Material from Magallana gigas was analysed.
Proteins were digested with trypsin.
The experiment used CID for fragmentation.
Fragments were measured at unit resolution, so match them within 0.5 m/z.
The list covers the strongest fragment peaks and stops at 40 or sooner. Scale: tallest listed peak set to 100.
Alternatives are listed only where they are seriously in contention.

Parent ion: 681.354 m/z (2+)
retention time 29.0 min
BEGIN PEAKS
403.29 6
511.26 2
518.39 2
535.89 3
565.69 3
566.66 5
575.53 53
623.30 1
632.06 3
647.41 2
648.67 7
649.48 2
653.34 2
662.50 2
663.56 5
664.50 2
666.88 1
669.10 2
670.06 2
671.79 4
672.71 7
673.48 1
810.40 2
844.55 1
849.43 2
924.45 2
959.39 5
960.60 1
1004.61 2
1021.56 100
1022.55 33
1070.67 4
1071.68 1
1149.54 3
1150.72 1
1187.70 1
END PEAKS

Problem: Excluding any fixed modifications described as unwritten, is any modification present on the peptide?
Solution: No, nothing to report.

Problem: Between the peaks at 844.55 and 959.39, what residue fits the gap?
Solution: Here the gap is 114.84, a match for aspartate (D) with its residue mass of 115.03.

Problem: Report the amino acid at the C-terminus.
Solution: Arginine, i.e. R.

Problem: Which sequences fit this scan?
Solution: VLKPNYEDVER
Match confidence: high

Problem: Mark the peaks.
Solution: y3 403.29, y4 518.39, y5 647.41, y6 810.40, y8 1021.56, y8++ 511.26, y9 1149.54, y9++ 575.53, y10++ 632.06, b7 844.55, b8 959.39, b10 1187.70, y8 M+1 1022.55, y9 M+1 1150.72

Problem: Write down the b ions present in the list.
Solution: b7, b8 and b10.

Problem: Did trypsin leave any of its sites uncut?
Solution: No.

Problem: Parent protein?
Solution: Threonine synthase-like 1 (CGI_10009616, K1PRV2), residues 879 to 889 (other genes whose proteins hold it: 3).